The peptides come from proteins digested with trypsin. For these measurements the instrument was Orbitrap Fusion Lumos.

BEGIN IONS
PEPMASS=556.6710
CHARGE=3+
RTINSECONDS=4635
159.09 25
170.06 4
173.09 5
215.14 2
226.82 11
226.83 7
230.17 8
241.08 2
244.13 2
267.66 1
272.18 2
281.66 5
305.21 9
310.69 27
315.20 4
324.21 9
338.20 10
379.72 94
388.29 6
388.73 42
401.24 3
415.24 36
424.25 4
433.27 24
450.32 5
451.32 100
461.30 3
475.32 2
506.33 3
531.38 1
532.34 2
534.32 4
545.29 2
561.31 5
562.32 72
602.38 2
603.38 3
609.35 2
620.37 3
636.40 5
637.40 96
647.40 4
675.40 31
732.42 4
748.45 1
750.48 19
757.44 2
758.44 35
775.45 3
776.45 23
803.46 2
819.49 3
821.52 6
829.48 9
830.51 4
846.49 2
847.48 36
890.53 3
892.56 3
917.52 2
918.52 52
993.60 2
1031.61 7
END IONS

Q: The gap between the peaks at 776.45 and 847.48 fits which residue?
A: They sit 71.03 apart, and that matches alanine (A) (residue mass 71.04).

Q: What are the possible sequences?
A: {"(+304.21)-QEITAALWK(+304.21)": "99%"}

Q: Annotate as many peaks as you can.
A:
451.32 → y1
637.40 → y2
750.48 → y3
821.52 → y4
892.56 → y5
993.60 → y6
433.27 → b1
562.32 → b2
675.40 → b3
776.45 → b4
847.48 → b5
918.52 → b6
1031.61 → b7
620.37 → y2-NH3
310.69 → y2-NH3(2+)
545.29 → b2-NH3
758.44 → b4-H2O
829.48 → b5-H2O
534.32 → a2
647.40 → a3
748.45 → a4
819.49 → a5
890.53 → a6
173.09 → TA internal
215.14 → IT internal
244.13 → TAA internal
159.09 → imm. W
305.21 → cleaved tag

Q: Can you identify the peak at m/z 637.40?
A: The identity of the m/z 637.40 peak is y2: the last 2 residues (WK), charge 1+.